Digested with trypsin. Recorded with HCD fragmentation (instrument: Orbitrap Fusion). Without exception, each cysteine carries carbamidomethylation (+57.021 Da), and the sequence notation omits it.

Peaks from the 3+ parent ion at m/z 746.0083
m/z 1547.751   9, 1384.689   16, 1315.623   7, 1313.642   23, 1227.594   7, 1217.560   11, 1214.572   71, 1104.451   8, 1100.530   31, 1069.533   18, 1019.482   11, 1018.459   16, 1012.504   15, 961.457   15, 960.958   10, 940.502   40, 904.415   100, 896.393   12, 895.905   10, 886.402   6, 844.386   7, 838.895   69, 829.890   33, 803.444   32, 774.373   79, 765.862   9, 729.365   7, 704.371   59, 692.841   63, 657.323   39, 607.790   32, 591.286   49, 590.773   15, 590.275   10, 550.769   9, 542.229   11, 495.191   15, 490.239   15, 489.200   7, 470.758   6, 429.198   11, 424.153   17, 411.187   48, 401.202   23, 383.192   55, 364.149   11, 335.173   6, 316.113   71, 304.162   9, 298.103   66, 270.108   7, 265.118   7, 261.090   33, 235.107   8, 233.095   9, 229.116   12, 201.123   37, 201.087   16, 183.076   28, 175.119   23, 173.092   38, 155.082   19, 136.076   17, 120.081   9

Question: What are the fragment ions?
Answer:
y1+ 175.119
y2+ 304.162
y3+ 490.239
y4+ 591.286
y5+ 704.371
y6+ 803.444
y7+ 940.502
y7++ 470.758
y8+ 1100.530
y8++ 550.769
y9+ 1214.572
y9++ 607.790
y10+ 1313.642
y10++ 657.323
y11+ 1384.689
y11++ 692.841
y12+ 1547.751
y12++ 774.373
y13++ 838.895
y14++ 904.415
y15++ 960.958
b2+ 201.087
b3+ 316.113
b4+ 429.198
y12-NH3++ 765.862
y13-H2O++ 829.890
y14-NH3++ 895.905
b2-H2O+ 183.076
b3-H2O+ 298.103
b4-H2O+ 411.187
b5-H2O+ 542.229
a2+ 173.092
a4+ 401.202
internal DI-CO 201.123
internal DI 229.116
internal ME-CO 233.095
internal YA 235.107
internal ME 261.090
internal EYA 364.149
internal MEY 424.153
internal DIME 489.200
internal MEYA 495.191
imm Y 136.076
y15++ isotope 961.457

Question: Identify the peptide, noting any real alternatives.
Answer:
1) EADIMEYAVNCHVITWER (0.99)

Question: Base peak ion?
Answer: Peak at m/z 904.415, assigned y14++: the last 14 residues (MEYAVNCHVITWER), charge 2+.